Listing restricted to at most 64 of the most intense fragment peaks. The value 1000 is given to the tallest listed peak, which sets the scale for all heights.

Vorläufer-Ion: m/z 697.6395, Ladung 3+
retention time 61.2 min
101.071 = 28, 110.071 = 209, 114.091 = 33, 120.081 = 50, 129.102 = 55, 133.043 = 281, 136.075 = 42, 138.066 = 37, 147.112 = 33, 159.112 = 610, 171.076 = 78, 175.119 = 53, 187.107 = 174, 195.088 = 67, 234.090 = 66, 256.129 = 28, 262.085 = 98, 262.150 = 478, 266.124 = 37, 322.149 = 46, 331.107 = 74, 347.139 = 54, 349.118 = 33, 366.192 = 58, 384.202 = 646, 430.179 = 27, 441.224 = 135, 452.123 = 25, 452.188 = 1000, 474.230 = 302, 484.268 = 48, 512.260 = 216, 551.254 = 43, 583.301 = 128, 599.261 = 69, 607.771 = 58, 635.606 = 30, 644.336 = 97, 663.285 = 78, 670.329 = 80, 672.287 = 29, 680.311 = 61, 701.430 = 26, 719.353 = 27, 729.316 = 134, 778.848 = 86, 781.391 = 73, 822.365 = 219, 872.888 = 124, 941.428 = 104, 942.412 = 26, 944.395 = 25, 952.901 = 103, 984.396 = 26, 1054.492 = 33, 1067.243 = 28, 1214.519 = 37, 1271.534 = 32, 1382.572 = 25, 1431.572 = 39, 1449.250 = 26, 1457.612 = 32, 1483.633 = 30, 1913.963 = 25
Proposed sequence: SVC(cam)TSVNEC(cam)IC(cam)HGIPDSR (99%)
Mods: carbamidomethylation on C3, carbamidomethylation on C9 and carbamidomethylation on C11; Calculated monoisotopic mass: 2089.8979 Da; Matched intensity: 54%; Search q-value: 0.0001; Precursor neutral mass: 2089.897 Da; Residues the ladder does not order: S1-V2, C9-I10, G13-I14, P15-D16
Fragment assignments: 110.071 imm H, 133.043 imm C(cam), 159.112 a2, 175.119 y1, 187.107 b2, 195.088 HG internal, 234.090 C(cam)T-CO internal, 262.085 C(cam)T internal, 262.150 y2, 331.107 C(cam)TS-H2O internal, 347.139 b3, 349.118 C(cam)TS internal, 430.179 b4-H2O, 474.230 y4, 599.261 y10-NH3++, 607.771 y10++, 635.606 y16+++, 644.336 y6, 663.285 y11-H2O++, 672.287 y11++, 729.316 y12++, 778.848 y13++, 781.391 y7, 822.365 y14++, 872.888 y15++, 941.428 y8, 944.395 y16-NH3++, 952.901 y16++, 1457.612 y12

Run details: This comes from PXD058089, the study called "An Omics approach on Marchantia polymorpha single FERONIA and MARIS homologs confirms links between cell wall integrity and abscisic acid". Sample: Marchantia polymorpha. Conditions of this sample: run type: fraction series; material: thallus with rhizoids; pooled conditions: Tak-1, Tak-2, Mpfer-1, Mpmri-1; extract: strong cation exchange fractionation; fraction: SCX fraction 7. The proteins had been digested by trypsin. Peptides were fragmented with HCD and the spectra were recorded on Q Exactive Plus.